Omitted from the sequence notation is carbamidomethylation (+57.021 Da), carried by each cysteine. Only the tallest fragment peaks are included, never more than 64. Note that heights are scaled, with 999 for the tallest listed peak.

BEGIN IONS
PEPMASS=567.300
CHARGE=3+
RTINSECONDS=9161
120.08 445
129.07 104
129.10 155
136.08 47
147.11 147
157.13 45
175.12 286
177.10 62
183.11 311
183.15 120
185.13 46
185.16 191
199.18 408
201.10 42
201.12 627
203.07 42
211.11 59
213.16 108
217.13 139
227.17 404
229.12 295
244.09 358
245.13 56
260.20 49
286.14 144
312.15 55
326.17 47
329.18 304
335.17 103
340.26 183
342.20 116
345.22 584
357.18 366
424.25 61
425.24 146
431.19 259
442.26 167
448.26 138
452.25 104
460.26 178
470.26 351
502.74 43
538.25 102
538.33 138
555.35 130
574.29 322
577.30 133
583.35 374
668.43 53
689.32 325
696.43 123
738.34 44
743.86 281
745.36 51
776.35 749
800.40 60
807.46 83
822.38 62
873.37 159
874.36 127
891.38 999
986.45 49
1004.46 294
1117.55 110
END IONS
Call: AGDIILLLDSDNDGIR
P(correct): 0.99
Mods: none; Molecular formula: C72H122N20O27; Calculated monoisotopic mass: 1698.8788 Da; Bonds covered: 12 of 15; From protein: Symplekin (SYMPK, Q92797); Measured neutral mass: 1698.878 Da
Fragment annotation: {"129.07": "b(2)", "175.12": "y(1)", "199.18": "int II-28", "201.12": "int DI-28", "203.07": "int DS", "227.17": "int II", "229.12": "int DI", "244.09": "b(3)", "286.14": "int GDI", "329.18": "a(4)", "340.26": "int IIL", "342.20": "int DII", "345.22": "y(3)", "357.18": "b(4)", "442.26": "a(5)", "452.25": "b(5)-18", "470.26": "b(5)", "502.74": "y(9)^2", "555.35": "a(6)", "574.29": "y(5)", "583.35": "b(6)", "668.43": "a(7)", "689.32": "y(6)", "696.43": "b(7)", "776.35": "y(7)", "873.37": "y(8)-18", "874.36": "y(8)-17", "891.38": "y(8)", "986.45": "y(9)-18", "1004.46": "y(9)", "1117.55": "y(10)"}

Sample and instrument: The sample analysed here came from Homo sapiens. Sample conditions: strain: K562; treatment: none (nuclear proteome); extract: nuclear extract, FASP digest; method: label-free, SAX fractionation; fraction: SAX pH 3. Fragmentation was done with HCD.